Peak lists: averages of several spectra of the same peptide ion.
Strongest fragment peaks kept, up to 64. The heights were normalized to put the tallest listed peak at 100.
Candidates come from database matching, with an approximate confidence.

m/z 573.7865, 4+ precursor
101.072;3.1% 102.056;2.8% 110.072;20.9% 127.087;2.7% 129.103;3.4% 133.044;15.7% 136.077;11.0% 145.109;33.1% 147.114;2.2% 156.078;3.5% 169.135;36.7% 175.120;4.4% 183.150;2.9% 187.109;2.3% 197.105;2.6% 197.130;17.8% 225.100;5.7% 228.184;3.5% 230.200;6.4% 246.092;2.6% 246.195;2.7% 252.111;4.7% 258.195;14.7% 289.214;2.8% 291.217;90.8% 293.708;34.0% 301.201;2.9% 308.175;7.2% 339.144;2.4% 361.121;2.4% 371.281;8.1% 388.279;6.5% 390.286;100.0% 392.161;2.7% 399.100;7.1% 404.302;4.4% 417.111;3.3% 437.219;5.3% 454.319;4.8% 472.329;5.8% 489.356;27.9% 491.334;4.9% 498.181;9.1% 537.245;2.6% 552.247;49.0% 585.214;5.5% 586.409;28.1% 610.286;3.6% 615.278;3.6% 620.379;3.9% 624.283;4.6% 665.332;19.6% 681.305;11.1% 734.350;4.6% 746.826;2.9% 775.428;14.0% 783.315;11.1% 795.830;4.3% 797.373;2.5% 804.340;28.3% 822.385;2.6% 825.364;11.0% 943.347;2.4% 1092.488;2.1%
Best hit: [iTRAQ4plex]-YEDIC[Carbamidomethyl]PTSHNMDVPVVK[iTRAQ4plex], 99%
Elemental formula: C94[13C]6H158N24[15N]2O31S2 | Backbone bonds with an ion: 13 of 16 | Residues the ladder does not order: P6-H9
Explained peaks:
immonium E 102.056
immonium H 110.072
immonium C(cam) 133.044
immonium Y 136.077
cleaved tag 145.109
VP-CO internal 169.135
SH-CO internal 197.105
VP internal 197.130
SH internal 225.100
NM internal 246.092
HN internal 252.111
y1+ 291.217
y4++ 293.708
b1+ 308.175
SHN internal 339.144
NMD internal 361.121
y2+ 390.286
b2+ 437.219
y3-NH3+ 472.329
y3+ 489.356
HNMD internal 498.181
PTSHN internal 537.245
b3+ 552.247
y4+ 586.409
b9-H2O++ 615.278
b9++ 624.283
b4+ 665.332
b10++ 681.305
b11++ 746.826
b12-NH3++ 795.830
a5+ 797.373
b12++ 804.340
b5+ 825.364
b8-H2O+ 1092.488

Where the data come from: The sample under study is from Plasmodium falciparum. Fragmentation: HCD.